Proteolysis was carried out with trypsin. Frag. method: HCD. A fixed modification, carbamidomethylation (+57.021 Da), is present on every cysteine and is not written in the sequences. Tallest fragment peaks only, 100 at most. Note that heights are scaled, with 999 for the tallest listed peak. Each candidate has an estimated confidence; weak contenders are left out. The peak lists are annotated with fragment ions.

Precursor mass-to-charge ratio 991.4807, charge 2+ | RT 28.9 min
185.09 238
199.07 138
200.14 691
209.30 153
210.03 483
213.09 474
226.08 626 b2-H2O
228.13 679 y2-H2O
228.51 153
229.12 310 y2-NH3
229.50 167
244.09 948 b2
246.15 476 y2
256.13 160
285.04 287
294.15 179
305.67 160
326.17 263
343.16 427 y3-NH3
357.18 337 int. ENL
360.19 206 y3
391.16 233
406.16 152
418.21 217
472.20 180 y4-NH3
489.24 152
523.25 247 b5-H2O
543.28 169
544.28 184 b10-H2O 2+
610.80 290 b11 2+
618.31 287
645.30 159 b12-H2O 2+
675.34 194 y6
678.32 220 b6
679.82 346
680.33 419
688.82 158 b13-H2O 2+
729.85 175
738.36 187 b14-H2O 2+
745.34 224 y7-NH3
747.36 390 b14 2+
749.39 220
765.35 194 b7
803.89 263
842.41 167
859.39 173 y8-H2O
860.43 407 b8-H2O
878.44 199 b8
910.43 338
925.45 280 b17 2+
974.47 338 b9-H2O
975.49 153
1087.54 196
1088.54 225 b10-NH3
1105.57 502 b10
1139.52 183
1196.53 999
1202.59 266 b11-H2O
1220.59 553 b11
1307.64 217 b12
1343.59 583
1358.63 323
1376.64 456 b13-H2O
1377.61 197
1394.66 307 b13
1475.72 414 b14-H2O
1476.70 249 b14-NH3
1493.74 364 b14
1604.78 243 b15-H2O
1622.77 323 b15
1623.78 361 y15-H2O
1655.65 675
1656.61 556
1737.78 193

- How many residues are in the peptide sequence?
  Number of residues: 18.

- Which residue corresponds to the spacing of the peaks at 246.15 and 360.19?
  The peaks are 114.04 apart, matching asparagine (N) with residue mass 114.04.

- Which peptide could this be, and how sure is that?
  ENPTVHSLNIDSSVENLN
P(correct): 0.99

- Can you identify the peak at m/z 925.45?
  Ion b17 2+ is the peak at m/z 925.45: the first 17 residues (ENPTVHSLNIDSSVENL), charge 2+.

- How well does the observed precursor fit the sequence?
  The error is +4.0 ppm, given a calculated m/z of 991.4767.

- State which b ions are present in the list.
  b2, b6, b7, b8, b10, b11, b12, b13, b14, b15 and b17.